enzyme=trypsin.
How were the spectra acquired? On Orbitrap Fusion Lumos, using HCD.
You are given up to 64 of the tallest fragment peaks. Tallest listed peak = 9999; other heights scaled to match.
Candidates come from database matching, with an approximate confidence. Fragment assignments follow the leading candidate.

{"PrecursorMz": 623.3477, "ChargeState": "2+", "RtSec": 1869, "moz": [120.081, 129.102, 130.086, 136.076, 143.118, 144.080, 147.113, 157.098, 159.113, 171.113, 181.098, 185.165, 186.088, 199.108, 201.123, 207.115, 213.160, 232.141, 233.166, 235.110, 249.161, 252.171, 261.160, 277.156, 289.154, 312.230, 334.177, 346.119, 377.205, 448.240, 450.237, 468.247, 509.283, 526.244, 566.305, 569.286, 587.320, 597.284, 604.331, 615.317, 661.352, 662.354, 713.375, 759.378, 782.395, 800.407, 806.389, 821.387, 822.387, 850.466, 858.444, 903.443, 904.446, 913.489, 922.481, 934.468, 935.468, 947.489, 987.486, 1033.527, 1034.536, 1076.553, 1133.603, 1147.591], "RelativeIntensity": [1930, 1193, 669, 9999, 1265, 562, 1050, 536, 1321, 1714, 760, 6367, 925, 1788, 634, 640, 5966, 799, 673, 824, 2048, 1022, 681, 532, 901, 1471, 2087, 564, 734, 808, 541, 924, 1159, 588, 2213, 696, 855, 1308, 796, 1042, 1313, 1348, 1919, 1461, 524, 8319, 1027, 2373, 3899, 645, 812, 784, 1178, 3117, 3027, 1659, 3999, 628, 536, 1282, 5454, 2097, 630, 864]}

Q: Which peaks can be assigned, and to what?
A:
147.11 → y1
604.33 → y5
661.35 → y6
821.39 → y7
934.47 → y8
1033.53 → y9
213.16 → b2
312.23 → b3
129.10 → y1-H2O
130.09 → y1-NH3
185.17 → a2
346.12 → C(cam)GQ internal

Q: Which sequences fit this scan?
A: IVVLC(cam)GQETVK
Probability: 99%
Alternative assignments: none

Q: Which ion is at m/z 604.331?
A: m/z: 604.331 | Ion: y5 | Description: the last 5 residues (QETVK), charge 1+

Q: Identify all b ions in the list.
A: b2 and b3.

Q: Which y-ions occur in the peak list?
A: y1, y5, y6, y7, y8 and y9.

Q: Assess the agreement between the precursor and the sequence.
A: The m/z calculates to 623.3472, so the error is +0.8 ppm.